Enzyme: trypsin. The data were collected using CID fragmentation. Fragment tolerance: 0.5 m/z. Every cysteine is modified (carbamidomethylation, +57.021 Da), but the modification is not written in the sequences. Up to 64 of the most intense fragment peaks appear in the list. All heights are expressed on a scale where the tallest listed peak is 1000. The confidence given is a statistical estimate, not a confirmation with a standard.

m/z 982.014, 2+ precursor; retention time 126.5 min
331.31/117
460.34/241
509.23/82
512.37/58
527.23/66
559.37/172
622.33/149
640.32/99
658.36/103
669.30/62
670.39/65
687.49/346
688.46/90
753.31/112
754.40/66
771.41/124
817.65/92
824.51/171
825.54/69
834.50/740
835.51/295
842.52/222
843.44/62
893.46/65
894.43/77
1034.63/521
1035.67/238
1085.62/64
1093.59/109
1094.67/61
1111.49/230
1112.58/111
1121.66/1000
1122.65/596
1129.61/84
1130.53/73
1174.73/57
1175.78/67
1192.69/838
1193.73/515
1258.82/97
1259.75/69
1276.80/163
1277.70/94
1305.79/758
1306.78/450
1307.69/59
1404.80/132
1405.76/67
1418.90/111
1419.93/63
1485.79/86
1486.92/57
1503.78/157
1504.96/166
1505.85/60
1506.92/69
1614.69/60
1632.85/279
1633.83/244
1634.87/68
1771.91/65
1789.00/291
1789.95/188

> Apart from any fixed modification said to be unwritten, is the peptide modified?
Negative.

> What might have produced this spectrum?
EAEQSILASSLFQVEGVR
How sure: 0.99

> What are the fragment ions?
331.31 is y3, 460.34 is y4, 559.37 is y5, 687.49 is y6, 834.50 is y7, 1034.63 is y9, 1121.66 is y10, 1192.69 is y11, 1305.79 is y12, 1418.90 is y13, 817.65 is y15^2, 658.36 is b6, 771.41 is b7, 842.52 is b8, 1129.61 is b11, 1276.80 is b12, 1404.80 is b13, 1503.78 is b14, 1632.85 is b15, 1789.00 is b17, 669.30 is y6-H2O, 670.39 is y6-NH3, 1174.73 is y11-H2O, 1175.78 is y11-NH3, 527.23 is b5-H2O, 640.32 is b6-H2O, 824.51 is b8-H2O, 1258.82 is b12-H2O, 1485.79 is b14-H2O, 1771.91 is b17-NH3, 753.31 is b7-H2O or y14^2, 688.46 is y6 iso1, 835.51 is y7 iso1, 843.44 is b8 iso1, 1035.67 is y9 iso1, 1122.65 is y10 iso1, 1130.53 is b11 iso1, 1193.73 is y11 iso1, 1277.70 is b12 iso1, 1306.78 is y12 iso1, 1405.76 is b13 iso1, 1419.93 is y13 iso1, 1504.96 is b14 iso1, 1633.83 is b15 iso1, 1789.95 is b17 iso1

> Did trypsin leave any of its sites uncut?
Missed sites: 0.

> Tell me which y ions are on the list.
y3, y4, y5, y6, y7, y9, y10, y11, y12, y13 and y15.